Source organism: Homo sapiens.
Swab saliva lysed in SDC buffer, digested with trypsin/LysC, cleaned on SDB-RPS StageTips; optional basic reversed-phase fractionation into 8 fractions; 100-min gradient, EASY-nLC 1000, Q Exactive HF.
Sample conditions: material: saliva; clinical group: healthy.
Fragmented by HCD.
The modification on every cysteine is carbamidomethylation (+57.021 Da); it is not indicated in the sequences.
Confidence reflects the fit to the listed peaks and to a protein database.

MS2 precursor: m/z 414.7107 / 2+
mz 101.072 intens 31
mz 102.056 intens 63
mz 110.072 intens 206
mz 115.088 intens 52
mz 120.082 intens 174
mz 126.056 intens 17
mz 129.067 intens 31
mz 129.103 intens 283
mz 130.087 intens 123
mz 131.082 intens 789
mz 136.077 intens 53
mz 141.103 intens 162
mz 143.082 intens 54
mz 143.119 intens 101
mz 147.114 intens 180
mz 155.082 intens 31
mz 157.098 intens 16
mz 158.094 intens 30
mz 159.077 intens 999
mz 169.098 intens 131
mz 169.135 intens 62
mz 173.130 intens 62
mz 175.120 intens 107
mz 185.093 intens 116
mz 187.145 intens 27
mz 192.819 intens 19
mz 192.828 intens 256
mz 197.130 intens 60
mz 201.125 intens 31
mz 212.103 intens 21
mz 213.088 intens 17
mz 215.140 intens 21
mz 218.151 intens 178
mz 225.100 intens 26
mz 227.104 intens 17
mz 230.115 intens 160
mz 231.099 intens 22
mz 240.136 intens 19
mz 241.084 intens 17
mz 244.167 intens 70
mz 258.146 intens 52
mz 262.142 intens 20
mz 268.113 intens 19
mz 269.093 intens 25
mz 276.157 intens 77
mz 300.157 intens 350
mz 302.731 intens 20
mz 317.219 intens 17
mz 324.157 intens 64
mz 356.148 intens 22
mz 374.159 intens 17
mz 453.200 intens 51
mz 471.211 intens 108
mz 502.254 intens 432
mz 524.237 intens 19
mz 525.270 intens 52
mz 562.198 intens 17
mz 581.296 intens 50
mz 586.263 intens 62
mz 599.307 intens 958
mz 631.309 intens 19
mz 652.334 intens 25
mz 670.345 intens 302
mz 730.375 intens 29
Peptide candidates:
- (carb)-DAPQGVAK, 0.50
- LDPEPEK as its M+1 isotope, 0.15
Precursor neutral mass: 827.407 Da
Peak identities (best match): imm(Q) = 101.072, y_1-H2O = 129.103, y_1-NH3 = 130.087, y_1 = 147.114, y_2-NH3 = 201.125, y_2 = 218.151, y_3 = 317.219